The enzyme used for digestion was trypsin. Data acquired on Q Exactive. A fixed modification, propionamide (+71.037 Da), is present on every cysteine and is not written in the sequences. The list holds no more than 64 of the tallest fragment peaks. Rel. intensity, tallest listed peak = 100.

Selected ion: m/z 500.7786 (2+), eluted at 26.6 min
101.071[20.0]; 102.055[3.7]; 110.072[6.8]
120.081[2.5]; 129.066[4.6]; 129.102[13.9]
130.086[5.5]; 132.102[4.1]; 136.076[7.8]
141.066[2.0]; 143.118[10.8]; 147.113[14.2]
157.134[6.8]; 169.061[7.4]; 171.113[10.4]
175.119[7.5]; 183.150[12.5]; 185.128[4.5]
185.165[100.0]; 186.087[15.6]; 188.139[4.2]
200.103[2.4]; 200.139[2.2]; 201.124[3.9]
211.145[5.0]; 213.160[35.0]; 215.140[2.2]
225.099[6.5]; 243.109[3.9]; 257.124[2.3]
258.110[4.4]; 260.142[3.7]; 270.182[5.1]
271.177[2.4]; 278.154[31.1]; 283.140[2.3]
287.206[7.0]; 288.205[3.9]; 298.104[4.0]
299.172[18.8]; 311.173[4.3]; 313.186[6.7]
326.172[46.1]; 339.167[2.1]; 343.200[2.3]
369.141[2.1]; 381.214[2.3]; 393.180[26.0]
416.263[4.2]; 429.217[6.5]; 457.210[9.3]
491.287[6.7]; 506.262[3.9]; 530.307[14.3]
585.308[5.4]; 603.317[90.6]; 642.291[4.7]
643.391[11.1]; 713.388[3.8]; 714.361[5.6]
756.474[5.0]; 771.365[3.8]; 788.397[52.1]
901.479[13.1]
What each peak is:
m/z 147.113: y1 +K
m/z 278.154: y2 +M
m/z 393.180: y3 +D
m/z 506.262: y4 +I
m/z 603.317: y5 +P
m/z 788.397: y7 +GQ
m/z 901.479: y8 +L
m/z 213.160: b2 +VL
m/z 270.182: b3 +G
m/z 129.102: y1-H2O
m/z 130.086: y1-NH3
m/z 260.142: y2-H2O
m/z 585.308: y5-H2O
m/z 771.365: y7-NH3
m/z 381.214: b4-NH3
m/z 185.165: a2
m/z 143.118: int. LG-CO
m/z 171.113: int. LG
m/z 183.150: int. PI-CO
m/z 186.087: int. GQ
m/z 211.145: int. PI
m/z 283.140: int. GQP
m/z 299.172: int. LGQ
m/z 326.172: int. PID
m/z 457.210: int. PIDM
m/z 101.071: imm Q
Leading candidate: VLGQPIDMK (99%)
Modifications: none
Chemical formula: C44H77N11O13S
Monoisotopic mass: 999.5423 Da
Precursor error: +0.3 ppm
Intensity explained: 75%
Precursor neutral mass: 999.543 Da